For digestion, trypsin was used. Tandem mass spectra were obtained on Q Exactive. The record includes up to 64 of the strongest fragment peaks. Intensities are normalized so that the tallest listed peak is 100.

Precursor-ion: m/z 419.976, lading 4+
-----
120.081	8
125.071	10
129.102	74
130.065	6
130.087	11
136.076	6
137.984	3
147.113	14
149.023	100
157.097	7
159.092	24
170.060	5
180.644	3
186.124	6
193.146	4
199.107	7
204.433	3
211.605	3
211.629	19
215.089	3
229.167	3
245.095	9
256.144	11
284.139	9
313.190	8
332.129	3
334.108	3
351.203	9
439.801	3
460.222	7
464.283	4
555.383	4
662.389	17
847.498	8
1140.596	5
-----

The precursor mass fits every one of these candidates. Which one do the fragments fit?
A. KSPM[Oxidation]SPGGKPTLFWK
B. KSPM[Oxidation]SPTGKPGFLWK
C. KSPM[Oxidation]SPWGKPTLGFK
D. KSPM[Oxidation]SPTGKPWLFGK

KSPM[Oxidation]SPWGKPTLGFK, candidate C.

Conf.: 0.99
Annotation:
mz,ion
120.081,immonium F
129.102,y1-H2O
130.087,y1-NH3
147.113,y1
157.097,b3²⁺
159.092,immonium W
199.107,b2-NH3
313.190,b3
332.129,int. SPM[Oxidation]
351.203,y3
460.222,b4
464.283,y4
662.389,y6
847.498,y8